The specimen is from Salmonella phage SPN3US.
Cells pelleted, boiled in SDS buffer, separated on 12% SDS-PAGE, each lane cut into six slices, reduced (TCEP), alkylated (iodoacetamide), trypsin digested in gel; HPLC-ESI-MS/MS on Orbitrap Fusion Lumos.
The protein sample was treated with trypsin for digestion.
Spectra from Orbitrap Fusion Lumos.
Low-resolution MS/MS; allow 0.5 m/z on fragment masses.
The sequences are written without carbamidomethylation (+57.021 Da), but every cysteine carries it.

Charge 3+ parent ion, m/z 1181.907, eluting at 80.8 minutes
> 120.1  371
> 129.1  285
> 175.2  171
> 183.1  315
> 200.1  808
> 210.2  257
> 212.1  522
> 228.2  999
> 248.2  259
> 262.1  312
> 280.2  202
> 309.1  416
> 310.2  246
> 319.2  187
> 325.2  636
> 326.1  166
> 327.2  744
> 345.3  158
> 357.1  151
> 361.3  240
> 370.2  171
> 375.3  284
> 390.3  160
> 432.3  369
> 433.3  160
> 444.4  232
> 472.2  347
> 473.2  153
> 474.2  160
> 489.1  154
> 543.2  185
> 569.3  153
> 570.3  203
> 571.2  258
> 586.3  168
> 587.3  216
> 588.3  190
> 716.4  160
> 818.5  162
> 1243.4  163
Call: QVVFNPNLFPYENM(ox)EGKIDRPEEYADIATK, probable
Molecular formula: C159H239N39O51S
Calculated monoisotopic mass: 3542.7028 Da
Cleavages seen: 7 of 29
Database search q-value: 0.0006
Measured neutral mass: 3542.699 Da
Residues whose order the peaks leave open: Q1-V2, N5-F9, P10-D26, T29-K30
Fragment assignments: b2 228.2, a2 200.1, b3 327.2, b3-H2O 309.1, immonium F 120.1, y4 432.3, y1-H2O 129.1, y2 248.2, b5-NH3 571.2, b2-H2O 210.2, b5-H2O 570.3, y3 319.2, y21²⁺ 1243.4, b4 474.2, y10²⁺ or y15³⁺ 569.3